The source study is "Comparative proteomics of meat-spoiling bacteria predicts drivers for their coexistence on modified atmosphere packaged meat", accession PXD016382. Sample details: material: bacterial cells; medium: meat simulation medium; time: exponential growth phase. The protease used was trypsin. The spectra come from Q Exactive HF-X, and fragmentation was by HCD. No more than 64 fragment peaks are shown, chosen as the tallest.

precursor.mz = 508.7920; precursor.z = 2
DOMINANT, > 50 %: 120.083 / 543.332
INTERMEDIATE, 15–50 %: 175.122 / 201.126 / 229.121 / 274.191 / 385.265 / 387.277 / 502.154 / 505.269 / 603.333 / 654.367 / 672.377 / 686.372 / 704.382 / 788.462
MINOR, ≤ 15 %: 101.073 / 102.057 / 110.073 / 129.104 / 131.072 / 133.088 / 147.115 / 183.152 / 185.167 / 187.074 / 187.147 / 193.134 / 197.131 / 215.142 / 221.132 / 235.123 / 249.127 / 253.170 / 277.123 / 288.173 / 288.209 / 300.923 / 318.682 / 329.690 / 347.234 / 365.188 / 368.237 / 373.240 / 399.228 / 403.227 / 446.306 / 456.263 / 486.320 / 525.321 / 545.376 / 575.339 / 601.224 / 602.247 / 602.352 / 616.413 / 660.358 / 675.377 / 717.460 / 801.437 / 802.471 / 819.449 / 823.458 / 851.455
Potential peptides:
#1 DILGIPSSSK	99%
Chemical formula: C44H77N11O16; Precursor mass error: +14.2 ppm; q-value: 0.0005
Fragment ions: 129.104 y1-H2O+, 147.115 y1+, 201.126 a2+, 229.121 b2+, 399.228 b4+, 505.269 y5+, 675.377 y7+, 788.462 y8+
Looks chimeric with: IRDAFTFEGTPIR [z=3] - 175.122 y1+, 288.209 y2+, 456.263 b4+, 543.332 y5+, 603.333 b5+, 672.377 y6+, 704.382 b6+, 819.449 y7+, 851.455 b7+